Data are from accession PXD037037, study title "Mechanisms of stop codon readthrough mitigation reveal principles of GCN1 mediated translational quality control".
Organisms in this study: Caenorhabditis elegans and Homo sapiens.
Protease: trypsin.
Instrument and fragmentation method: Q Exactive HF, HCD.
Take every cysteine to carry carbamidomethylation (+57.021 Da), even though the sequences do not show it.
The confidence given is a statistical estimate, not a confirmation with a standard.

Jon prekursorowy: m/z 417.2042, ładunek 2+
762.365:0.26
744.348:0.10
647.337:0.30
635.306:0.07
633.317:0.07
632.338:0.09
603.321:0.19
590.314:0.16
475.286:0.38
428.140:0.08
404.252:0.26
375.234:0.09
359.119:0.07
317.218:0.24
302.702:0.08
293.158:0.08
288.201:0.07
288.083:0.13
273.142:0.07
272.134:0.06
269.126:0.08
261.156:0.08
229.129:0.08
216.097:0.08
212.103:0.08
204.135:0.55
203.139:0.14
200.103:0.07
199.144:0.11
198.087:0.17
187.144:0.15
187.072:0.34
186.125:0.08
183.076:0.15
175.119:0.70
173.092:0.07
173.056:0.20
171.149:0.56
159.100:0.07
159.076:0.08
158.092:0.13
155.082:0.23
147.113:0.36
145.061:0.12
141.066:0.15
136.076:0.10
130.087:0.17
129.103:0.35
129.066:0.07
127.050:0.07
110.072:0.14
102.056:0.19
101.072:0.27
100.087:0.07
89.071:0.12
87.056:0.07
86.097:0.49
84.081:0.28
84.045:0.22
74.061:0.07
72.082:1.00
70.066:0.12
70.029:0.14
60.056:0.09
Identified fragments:
m/z 84.081: imm(K-NH3)
m/z 86.097: imm(L/I)
m/z 129.103: y(1)-H2O
m/z 130.087: y(1)-NH3
m/z 147.113: y(1)
m/z 159.076: a(2)
m/z 186.125: y(2)-H2O
m/z 187.072: b(2)
m/z 204.135: y(2)
m/z 216.097: a(3)
m/z 288.083: int N(+0.98)GD
m/z 317.218: y(3)
m/z 359.119: b(4)
m/z 404.252: y(4)
m/z 475.286: y(5)
m/z 590.314: y(6)
m/z 647.337: y(7)
m/z 744.348: y(8)-H2O
m/z 762.365: y(8)
Top hit: AN(+0.98)GDASLGK
Conf.: 99%
Modifications: deamidation on N2
Formula: C33H56N10O15
Mass error: +1.4 ppm
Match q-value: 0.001
Protein match: Fructose-bisphosphate aldolase 2 (aldo-2, P46563)
Protein positions: 337-345
Species: Caenorhabditis elegans
Observed mass: 832.394 Da